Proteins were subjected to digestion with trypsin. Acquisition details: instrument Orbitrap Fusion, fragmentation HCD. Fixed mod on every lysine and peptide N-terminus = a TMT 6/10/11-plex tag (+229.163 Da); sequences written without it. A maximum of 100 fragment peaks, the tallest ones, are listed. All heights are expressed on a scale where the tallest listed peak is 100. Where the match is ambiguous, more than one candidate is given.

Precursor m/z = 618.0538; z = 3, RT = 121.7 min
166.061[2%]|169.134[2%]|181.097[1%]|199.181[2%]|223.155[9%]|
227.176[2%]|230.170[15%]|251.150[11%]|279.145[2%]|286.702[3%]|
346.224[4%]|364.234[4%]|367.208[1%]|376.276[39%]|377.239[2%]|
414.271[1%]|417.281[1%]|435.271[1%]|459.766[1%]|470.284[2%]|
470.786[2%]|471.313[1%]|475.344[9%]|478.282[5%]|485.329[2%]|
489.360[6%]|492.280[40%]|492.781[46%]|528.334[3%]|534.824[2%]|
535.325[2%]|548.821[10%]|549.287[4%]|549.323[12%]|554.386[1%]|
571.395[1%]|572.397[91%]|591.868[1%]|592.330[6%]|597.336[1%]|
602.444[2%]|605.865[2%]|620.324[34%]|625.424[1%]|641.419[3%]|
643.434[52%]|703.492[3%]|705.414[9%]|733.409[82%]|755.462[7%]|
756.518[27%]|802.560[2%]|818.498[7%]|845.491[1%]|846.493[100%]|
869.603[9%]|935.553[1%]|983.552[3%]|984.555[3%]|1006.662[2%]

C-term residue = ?
Lysine, written K.

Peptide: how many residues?
13 residues long.

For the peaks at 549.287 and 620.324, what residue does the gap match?
With a residue mass of 71.037, alanine (A) matches the gap of 71.037.

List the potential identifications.
1. FDGALIHLIAPVK (prob. 0.99)

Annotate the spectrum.
199.181 [int. LI-28]; 223.155 [int. IH-28]; 227.176 [int. LI]; 230.170 [intact tag]; 251.150 [int. IH]; 286.702 [y3(2+)]; 364.234 [int. LIH]; 376.276 [y1]; 377.239 [b1]; 435.271 [int. ALIH]; 475.344 [y2]; 492.280 [b7(2+)]; 492.781 [b7(2+) M+1]; 548.821 [b8(2+)]; 549.287 [b3]; 549.323 [b8(2+) M+1]; 554.386 [y3-18]; 572.397 [y3]; 592.330 [a4]; 620.324 [b4]; 625.424 [y4-18]; 643.434 [y4]; 705.414 [a5]; 733.409 [b5]; 756.518 [y5]; 818.498 [a6]; 846.493 [b6]; 869.603 [y6]; 983.552 [b7]; 984.555 [b7 M+1]; 1006.662 [y7]

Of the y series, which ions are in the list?
y1, y2, y3, y4, y5, y6 and y7.